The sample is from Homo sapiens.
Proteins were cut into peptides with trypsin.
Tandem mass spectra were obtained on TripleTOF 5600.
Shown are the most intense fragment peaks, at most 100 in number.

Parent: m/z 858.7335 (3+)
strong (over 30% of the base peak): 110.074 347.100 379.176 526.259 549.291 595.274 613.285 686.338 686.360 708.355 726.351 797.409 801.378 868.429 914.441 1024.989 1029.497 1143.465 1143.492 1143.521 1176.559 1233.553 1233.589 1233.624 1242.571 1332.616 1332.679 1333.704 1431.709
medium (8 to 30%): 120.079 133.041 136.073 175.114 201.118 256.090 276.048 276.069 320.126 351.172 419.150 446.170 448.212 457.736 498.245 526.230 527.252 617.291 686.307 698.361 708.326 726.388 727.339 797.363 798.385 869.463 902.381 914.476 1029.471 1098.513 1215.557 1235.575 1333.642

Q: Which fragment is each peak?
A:
110.074  Imm-H
120.079  Imm-F
320.126  int(GFD)
351.172  a3
379.176  b3
446.170  int(AC[Carbamidomethyl]DV)
457.736  y7++
549.291  y4
595.274  b5-H2O
613.285  b5
617.291  y10++
686.338  y5
698.361  a6
708.355  b6-H2O
726.351  b6
797.409  b7
801.378  y6
868.429  b8
914.441  y7
1024.989  y18++
1029.471  y8
1098.513  y19++
1143.492  b10
1176.559  y9
1215.557  y10-H2O
1233.553  y10
1242.571  b11
1332.616  y11
1431.709  y12

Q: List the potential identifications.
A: [Acetyl]-AQHFSLAAC[Carbamidomethyl]DVVGFDLDHTLC[Carbamidomethyl]R (99%)